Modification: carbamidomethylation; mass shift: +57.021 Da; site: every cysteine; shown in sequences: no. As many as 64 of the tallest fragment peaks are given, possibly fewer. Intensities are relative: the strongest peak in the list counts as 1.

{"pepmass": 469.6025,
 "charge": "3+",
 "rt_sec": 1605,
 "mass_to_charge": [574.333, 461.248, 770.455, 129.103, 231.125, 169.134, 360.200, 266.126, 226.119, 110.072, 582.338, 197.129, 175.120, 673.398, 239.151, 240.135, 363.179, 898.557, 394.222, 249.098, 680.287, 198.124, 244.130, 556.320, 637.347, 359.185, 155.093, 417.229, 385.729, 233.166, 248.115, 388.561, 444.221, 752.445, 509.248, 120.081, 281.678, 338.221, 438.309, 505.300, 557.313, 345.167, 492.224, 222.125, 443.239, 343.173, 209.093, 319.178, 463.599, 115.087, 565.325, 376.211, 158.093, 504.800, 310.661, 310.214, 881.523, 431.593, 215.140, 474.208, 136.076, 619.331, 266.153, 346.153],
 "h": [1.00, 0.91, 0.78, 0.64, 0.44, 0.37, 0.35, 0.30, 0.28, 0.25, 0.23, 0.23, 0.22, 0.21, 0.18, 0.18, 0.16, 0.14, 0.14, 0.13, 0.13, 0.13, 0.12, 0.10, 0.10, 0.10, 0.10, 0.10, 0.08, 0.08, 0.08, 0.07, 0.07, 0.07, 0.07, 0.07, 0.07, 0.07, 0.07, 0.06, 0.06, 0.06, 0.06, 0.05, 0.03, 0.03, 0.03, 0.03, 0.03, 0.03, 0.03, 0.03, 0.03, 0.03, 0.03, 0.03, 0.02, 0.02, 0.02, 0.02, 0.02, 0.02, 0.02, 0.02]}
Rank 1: N[Deamidated]KHQKPVLTGQR
Match confidence: firm, 99%
Alternatives: none close
Precursor mass error: +4.7 ppm
Intensity explained: 76%
Bond coverage: 8 of 11
From protein: eIF5-mimic protein 1 (BZW2, Q9Y6E2)
Order taken from the database: N1-K2, H3-Q4, G10-Q11
Peak assignments:
mz,ion
110.07,immonium H
158.09,y1-NH3
169.13,internal-PV-CO
175.12,y1
197.13,internal-PV
215.14,internal-LT
222.13,y4-H2O++
226.12,b2-H2O
231.13,y4++
244.13,b2
266.13,internal-HQ
310.21,internal-PVL
310.66,b5-NH3++
319.18,b5++
343.17,y3-NH3
359.19,b6-NH3++
360.20,y3
363.18,b3-H2O
385.73,y7++
388.56,y10+++
394.22,internal-KHQ
438.31,internal-KPVL
443.24,y4-H2O
444.22,y4-NH3
461.25,y4
463.60,precursor-H2O+++
492.22,b4-NH3
504.80,y9-H2O++
505.30,y9-NH3++
509.25,b4
556.32,y5-H2O
574.33,y5
582.34,y10++
619.33,b5-H2O
637.35,b5
673.40,y6
752.45,y7-H2O
770.46,y7
881.52,y8-NH3
898.56,y8

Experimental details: The sample material stems from Homo sapiens. Enzyme: trypsin. Fragmentation = HCD.